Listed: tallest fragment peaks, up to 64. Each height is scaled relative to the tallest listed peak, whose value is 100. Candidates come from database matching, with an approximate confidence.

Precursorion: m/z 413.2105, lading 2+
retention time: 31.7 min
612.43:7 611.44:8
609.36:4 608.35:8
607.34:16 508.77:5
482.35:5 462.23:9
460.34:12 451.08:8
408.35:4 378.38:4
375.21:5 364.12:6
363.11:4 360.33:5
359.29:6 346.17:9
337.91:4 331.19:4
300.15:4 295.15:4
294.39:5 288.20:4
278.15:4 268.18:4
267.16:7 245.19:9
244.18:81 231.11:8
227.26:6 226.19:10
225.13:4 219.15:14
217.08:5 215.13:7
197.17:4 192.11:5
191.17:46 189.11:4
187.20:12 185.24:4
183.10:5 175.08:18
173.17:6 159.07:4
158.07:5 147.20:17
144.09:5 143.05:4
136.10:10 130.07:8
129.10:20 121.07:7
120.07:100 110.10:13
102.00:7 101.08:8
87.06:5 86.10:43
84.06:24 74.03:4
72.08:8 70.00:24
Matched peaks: 147.20 is y1 | 244.18 is y2 | 359.29 is y3 | 460.34 is y4 | 607.34 is y5 | 219.15 is b2 | 129.10 is y1-H2O | 226.19 is y2-H2O | 191.17 is a2 | 70.00 is immonium P | 120.07 is immonium F | 608.35 is y5 isotope
Sequence: AFFTDPK - high
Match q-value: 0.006
Source protein: Nodulation protein E (TGME49_293590, A0A125YFZ8)
Residues: 187-193
Protein's organism: Toxoplasma gondii
Neutral mass: 824.406 Da
Order not shown by the fragments: A1-F2

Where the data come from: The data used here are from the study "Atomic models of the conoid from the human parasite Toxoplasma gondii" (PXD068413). Taxon: Toxoplasma gondii. Proteolysis was carried out with trypsin. Instrument | Orbitrap Eclipse. The fragment scans are low resolution (about ±0.5 m/z).